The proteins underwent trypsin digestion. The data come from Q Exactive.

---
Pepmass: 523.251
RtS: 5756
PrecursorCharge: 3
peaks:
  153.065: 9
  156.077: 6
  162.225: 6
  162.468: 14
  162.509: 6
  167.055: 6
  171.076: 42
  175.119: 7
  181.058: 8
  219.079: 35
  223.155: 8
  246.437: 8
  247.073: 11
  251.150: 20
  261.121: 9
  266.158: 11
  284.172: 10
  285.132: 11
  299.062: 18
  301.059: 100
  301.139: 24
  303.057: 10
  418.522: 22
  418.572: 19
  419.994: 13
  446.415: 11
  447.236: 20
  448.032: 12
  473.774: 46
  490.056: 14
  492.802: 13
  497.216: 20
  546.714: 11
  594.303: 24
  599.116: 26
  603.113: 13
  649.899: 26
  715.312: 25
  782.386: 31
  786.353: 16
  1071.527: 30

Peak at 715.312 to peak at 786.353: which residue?
Delta = 71.041; match: alanine (A) (residue mass 71.037).

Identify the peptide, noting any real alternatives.
DMLHFAASTFYHK 0.99

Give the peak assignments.
- a2, 219.079
- b2, 247.073
- y2, 284.172
- y3, 447.236
- b4, 497.216
- y4, 594.303
- b6, 715.312
- y6, 782.386
- b7, 786.353
- y9, 1071.527

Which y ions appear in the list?
y2, y3, y4, y6 and y9.